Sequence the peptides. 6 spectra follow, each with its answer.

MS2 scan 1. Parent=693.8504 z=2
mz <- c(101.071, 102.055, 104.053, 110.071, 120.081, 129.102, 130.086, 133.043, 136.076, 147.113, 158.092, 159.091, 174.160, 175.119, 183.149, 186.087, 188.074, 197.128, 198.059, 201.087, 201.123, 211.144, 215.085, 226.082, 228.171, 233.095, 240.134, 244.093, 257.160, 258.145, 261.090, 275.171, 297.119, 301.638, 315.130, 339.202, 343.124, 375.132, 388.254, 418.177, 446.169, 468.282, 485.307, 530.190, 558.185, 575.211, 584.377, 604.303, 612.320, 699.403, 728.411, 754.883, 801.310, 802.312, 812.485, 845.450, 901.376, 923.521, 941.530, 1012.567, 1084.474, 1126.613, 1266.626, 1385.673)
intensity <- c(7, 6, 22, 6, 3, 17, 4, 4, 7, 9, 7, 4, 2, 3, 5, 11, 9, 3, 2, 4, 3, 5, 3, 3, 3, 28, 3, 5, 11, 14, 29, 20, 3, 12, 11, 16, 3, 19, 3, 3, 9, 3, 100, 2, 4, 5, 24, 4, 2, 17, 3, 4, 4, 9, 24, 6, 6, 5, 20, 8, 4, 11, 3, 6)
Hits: {"MENAELDVPIQK": "confident"}
Identified fragments: 101.07 (immonium Q); 102.06 (immonium E); 104.05 (immonium M); 129.10 (y1-H2O); 130.09 (y1-NH3); 147.11 (y1); 158.09 (internal-NA-CO); 183.15 (internal-PI-CO); 186.09 (internal-NA); 197.13 (internal-VP); 201.09 (internal-AE); 211.14 (internal-PI); 226.08 (internal-EN-H2O); 233.10 (a2); 244.09 (internal-EN); 257.16 (y2-H2O); 258.15 (y2-NH3); 261.09 (b2); 275.17 (y2); 297.12 (internal-ENA-H2O); 315.13 (internal-ENA); 339.20 (internal-PIQ); 375.13 (b3); 388.25 (y3); 418.18 (a4); 446.17 (b4); 468.28 (y4-NH3); 485.31 (y4); 558.19 (b5-NH3); 575.21 (b5); 584.38 (y5); 699.40 (y6); 812.49 (y7); 923.52 (y8-H2O); 941.53 (y8); 1012.57 (y9); 1126.61 (y10)

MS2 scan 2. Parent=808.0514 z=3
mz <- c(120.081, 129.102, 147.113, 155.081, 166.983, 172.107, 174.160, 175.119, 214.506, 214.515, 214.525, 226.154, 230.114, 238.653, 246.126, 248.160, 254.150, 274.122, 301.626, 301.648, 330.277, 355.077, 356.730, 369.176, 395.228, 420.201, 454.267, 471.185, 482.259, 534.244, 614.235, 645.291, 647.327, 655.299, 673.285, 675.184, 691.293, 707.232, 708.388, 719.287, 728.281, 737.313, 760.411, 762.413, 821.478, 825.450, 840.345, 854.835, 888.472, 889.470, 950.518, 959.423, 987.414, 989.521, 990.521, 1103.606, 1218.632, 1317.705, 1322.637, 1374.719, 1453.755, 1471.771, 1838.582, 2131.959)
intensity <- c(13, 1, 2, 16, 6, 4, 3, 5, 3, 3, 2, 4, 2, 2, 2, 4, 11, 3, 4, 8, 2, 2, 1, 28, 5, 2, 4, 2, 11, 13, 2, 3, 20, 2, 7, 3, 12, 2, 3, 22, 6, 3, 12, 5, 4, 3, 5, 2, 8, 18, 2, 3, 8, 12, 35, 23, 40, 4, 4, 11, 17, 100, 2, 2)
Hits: {"LHDTNSDGFLDEQELEALFTK": "fairly confident"}
Identified fragments: 120.08 (immonium F); 129.10 (y1-H2O); 147.11 (y1); 248.16 (y2); 395.23 (y3); 708.39 (y6); 821.48 (y7); 840.35 (b8); 950.52 (y8); 959.42 (a9); 987.41 (b9); 1322.64 (y11)

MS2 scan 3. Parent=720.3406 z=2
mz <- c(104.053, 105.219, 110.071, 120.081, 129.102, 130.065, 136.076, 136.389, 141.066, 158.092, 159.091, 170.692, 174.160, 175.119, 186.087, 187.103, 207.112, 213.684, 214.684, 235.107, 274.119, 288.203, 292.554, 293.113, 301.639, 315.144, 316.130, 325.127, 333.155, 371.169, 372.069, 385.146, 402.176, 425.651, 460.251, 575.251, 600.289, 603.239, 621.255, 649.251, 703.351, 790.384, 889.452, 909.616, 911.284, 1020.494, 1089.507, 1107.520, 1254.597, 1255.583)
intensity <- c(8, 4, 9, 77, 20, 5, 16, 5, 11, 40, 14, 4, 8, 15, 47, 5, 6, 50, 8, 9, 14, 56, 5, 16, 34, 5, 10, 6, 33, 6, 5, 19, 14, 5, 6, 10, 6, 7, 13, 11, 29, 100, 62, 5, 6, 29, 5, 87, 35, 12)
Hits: {"NAFSMVSGWGDLR": "confident"}
Identified fragments: 104.05 (immonium M); 120.08 (immonium F); 158.09 (a2); 159.09 (immonium W); 175.12 (y1); 186.09 (b2); 207.11 (internal-FS-CO); 235.11 (internal-FS); 288.20 (y2); 315.14 (b3-H2O); 316.13 (b3-NH3); 333.16 (b3); 402.18 (b4-H2O); 460.25 (y4); 703.35 (y6); 790.38 (y7); 889.45 (y8); 1020.49 (y9); 1089.51 (y10-H2O); 1107.52 (y10); 1254.60 (y11)

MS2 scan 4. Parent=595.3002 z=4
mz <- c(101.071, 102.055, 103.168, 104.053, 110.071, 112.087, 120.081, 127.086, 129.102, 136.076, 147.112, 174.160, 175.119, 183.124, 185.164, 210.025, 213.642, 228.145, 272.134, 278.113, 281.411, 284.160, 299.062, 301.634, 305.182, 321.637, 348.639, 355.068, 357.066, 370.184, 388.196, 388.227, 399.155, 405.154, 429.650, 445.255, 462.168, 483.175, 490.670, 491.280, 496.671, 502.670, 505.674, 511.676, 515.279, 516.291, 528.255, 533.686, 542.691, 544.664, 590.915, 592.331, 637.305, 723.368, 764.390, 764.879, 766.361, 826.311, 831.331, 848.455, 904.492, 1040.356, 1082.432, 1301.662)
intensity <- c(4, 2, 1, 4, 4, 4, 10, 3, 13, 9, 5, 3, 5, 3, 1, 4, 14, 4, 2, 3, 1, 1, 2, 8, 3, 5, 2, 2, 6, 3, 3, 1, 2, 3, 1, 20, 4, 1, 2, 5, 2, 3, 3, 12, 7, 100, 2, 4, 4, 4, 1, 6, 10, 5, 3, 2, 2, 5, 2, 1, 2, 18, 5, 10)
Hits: {"YNIHYKPVSAAGPEQMTSVTGK": "fairly confident"}
Identified fragments: 101.07 (immonium Q); 102.06 (immonium E); 104.05 (immonium M); 110.07 (immonium H); 129.10 (y1-H2O); 136.08 (immonium Y); 147.11 (y1); 278.11 (b2); 305.18 (y3); 491.28 (y5); 528.26 (b4); 592.33 (y6); 723.37 (y7); 764.39 (b14^2+); 1301.66 (b12)

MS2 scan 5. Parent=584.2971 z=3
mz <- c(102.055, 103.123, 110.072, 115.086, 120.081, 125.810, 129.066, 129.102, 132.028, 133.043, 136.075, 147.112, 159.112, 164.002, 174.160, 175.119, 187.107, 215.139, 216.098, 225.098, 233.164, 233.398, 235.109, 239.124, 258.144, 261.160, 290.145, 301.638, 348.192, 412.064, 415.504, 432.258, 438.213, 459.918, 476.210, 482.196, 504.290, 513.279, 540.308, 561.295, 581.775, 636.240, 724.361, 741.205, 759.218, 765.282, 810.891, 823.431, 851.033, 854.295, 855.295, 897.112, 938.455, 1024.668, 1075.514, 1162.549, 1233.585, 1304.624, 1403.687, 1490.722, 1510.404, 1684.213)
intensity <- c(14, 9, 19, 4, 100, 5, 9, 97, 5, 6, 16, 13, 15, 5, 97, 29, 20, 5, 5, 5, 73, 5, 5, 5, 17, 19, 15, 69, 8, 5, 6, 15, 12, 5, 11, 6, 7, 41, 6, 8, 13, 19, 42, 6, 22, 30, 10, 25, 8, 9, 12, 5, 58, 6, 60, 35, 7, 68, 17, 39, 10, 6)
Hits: {"LFSVAASHDVYESGLR": "confident"}
Identified fragments: 102.06 (immonium E); 110.07 (immonium H); 120.08 (immonium F); 136.08 (immonium Y); 159.11 (internal-SV-CO); 175.12 (y1); 187.11 (internal-SV); 225.10 (internal-SH); 233.16 (a2); 235.11 (internal-FS); 258.14 (internal-SVA); 261.16 (b2); 348.19 (b3); 432.26 (y4); 561.30 (y5); 581.78 (y10^2+); 724.36 (y6); 810.89 (y15-NH3^2+); 823.43 (y7); 938.46 (y8); 1075.51 (y9); 1162.55 (y10); 1233.59 (y11); 1304.62 (y12); 1403.69 (y13); 1490.72 (y14)

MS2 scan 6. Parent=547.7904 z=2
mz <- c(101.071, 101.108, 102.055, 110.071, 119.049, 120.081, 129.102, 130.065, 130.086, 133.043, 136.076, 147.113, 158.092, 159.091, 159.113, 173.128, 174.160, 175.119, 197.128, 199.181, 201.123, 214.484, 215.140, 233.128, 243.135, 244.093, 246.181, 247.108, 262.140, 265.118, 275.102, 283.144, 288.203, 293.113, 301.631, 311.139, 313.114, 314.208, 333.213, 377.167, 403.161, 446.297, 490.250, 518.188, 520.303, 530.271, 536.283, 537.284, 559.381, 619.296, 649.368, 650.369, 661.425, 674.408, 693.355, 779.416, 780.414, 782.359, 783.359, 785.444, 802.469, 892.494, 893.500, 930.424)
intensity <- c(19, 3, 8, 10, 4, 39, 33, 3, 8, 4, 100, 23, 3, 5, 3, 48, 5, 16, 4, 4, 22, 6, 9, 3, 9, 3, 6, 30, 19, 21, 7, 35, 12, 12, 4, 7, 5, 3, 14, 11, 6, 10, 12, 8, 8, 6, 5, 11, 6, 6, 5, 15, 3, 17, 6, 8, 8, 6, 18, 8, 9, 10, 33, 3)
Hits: {"EYQDLLSVK": "confident"}
Identified fragments: 101.07 (immonium Q); 101.11 (immonium K); 102.06 (a1); 129.10 (y1-H2O); 130.09 (y1-NH3); 136.08 (immonium Y); 147.11 (y1); 215.14 (y4-NH3^2+); 246.18 (y2); 265.12 (a2); 275.10 (b2-H2O); 293.11 (b2); 314.21 (internal-LLS); 333.21 (y3); 403.16 (b3-H2O); 446.30 (y4); 518.19 (b4-H2O); 559.38 (y5); 674.41 (y6); 785.44 (y7-NH3); 802.47 (y7)

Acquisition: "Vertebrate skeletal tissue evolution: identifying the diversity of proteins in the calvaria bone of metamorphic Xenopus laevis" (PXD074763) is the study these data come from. Biological source: Xenopus laevis. Enzymatic digestion was performed using trypsin. Tandem mass spectra were obtained on Q Exactive HF-X. These are deconvoluted peaks, so an ion of higher charge, the precursor included, can appear at its 1+ m/z.